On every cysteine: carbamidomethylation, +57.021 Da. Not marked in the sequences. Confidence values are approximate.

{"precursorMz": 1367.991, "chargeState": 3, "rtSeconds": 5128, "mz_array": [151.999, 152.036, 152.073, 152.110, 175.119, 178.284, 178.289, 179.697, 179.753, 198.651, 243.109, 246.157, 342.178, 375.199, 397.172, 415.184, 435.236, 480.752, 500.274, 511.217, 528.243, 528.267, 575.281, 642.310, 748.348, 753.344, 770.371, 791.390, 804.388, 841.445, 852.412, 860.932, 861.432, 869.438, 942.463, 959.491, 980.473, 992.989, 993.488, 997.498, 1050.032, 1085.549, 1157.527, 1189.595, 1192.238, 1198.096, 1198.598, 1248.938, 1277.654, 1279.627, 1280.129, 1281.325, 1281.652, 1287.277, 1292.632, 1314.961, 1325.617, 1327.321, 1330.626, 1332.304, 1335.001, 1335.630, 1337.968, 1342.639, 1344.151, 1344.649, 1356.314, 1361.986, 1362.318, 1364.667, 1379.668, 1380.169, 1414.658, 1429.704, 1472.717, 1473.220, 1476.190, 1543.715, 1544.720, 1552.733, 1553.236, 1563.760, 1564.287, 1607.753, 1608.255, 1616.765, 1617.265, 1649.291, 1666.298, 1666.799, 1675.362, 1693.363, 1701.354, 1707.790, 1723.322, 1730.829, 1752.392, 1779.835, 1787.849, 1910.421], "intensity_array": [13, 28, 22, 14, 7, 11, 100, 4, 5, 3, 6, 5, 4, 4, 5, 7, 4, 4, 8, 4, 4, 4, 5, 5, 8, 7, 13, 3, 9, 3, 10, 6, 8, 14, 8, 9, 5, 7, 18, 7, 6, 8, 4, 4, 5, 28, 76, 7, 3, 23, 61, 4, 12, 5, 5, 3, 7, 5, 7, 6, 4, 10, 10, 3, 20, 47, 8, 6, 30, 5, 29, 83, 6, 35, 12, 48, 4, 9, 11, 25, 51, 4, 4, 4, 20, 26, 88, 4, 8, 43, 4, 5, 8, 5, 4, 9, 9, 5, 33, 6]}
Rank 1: IEDGINQVQCSVAEYPEAITYLLEQ(deam)YDRVEAEEAR - likely
Observed mass: 4100.951 Da
What each peak is: {"175.119": "y1", "243.109": "internal NQ", "246.157": "y2", "342.178": "internal NQV", "375.199": "y3", "397.172": "b4-18", "415.184": "b4", "500.274": "a5", "528.267": "b5", "575.281": "y5", "642.310": "b6", "748.348": "y12^2", "753.344": "b7-17", "770.371": "b7", "841.445": "a8", "852.412": "b8-17", "861.432": "y14^2", "869.438": "b8", "942.463": "y8-17", "959.491": "y8", "980.473": "b9-17", "993.488": "y16^2", "997.498": "b9", "1050.032": "y17^2", "1085.549": "y18^2", "1157.527": "b10", "1189.595": "y20-18^2", "1198.598": "y20^2", "1248.938": "y32^3", "1280.129": "y21^2", "1287.277": "y33^3", "1325.617": "b12-18", "1335.630": "y22-18^2", "1344.649": "y22^2", "1361.986": "precursor-18^3", "1362.318": "precursor-17^3", "1380.169": "y23^2", "1414.658": "b13", "1429.704": "y24^2", "1473.220": "y25^2", "1543.715": "b14", "1544.720": "y26-17^2", "1553.236": "y26^2", "1608.255": "y27-18^2", "1617.265": "y27^2", "1666.799": "y28^2", "1730.829": "y29^2", "1787.849": "y30^2"}

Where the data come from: The sample was taken from Escherichia coli. Experimental condition: fraction: peptide SEC fraction 5. The digestion used trypsin. Data were collected with HCD fragmentation on Orbitrap Fusion Lumos.